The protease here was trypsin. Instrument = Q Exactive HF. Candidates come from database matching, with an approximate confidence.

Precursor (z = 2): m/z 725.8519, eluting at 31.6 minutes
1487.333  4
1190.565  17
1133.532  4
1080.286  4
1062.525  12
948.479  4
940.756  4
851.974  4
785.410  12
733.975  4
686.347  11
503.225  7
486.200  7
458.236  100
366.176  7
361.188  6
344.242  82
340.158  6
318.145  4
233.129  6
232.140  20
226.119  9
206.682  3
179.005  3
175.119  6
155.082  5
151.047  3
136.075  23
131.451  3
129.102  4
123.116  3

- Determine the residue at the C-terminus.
  R, arginine.

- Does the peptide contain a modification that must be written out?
  None.

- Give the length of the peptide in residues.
  It contains 13 residues.

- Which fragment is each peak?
  136.08,imm Y
155.08,internal PG
175.12,y1
226.12,internal PGA
232.14,y2
233.13,a2
318.15,b3
458.24,y4
486.20,b5-NH3
503.23,b5
686.35,y6
785.41,y7
948.48,y8
1062.53,y9

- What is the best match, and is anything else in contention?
  1. YPGANYVIDPEGR | confident, 99%

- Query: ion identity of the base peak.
  Ion: y4. m/z: 458.236. Corresponds to the last 4 residues (PEGR), charge 1+.

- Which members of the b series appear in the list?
  b3 and b5.

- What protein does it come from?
  DNA-directed RNA polymerase subunit Rpo1N (rpoA1, A0A5C0XPL7), residues 378 to 390 (shared; other genes: 1).

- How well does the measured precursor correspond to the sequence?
  Theoretical m/z 725.8517; mass error +0.3 ppm.